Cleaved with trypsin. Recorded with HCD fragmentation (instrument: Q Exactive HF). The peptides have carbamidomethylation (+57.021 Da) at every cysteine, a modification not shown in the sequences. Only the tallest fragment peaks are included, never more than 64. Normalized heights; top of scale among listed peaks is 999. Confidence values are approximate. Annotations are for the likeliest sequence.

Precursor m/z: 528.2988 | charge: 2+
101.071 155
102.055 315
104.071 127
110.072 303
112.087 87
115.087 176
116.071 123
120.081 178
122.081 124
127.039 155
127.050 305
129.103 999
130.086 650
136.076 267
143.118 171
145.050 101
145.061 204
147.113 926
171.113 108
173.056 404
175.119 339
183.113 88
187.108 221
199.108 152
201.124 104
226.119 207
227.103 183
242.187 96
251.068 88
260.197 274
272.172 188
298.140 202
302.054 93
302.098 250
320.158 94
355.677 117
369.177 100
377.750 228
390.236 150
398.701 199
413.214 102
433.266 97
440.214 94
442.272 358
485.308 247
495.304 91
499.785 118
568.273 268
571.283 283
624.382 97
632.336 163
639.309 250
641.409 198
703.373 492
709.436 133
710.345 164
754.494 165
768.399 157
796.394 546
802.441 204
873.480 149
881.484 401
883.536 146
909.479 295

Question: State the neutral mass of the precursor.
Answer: 1054.583 Da, calculated as (m/z − 1.00728) × 2.

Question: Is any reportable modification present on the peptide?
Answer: No modifications to list.

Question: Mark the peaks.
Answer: imm Q at 101.071, imm E at 102.055, imm R-NH3 at 112.087, y1-H2O at 129.103, y1-NH3 at 130.086, a2 at 145.061, y1 at 147.113, b2 at 173.056, y2-H2O at 242.187, y2 at 260.197, b3 at 302.098, y6(2+) at 377.750, b7(2+) at 398.701, y7-H2O(2+) at 433.266, y7(2+) at 442.272, y4 at 485.308, internal LRPQ at 495.304, y8(2+) at 499.785, b5 at 571.283, y5-NH3 at 624.382, y5 at 641.409, y6 at 754.494, a7 at 768.399, b7 at 796.394, a8 at 881.484, y7 at 883.536, b8 at 909.479

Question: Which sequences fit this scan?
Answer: GDELRPQLK 0.99

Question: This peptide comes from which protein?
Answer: Beta-amylase (CFC21_059911, A0A9R1KF13, Triticum aestivum), residues 31 to 39; number of other genes with the same peptide: 1.

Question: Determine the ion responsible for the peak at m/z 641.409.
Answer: m/z 641.409 is identified as y5, representing the last 5 residues (RPQLK), charge 1+.

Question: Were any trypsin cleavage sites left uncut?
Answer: No site was missed.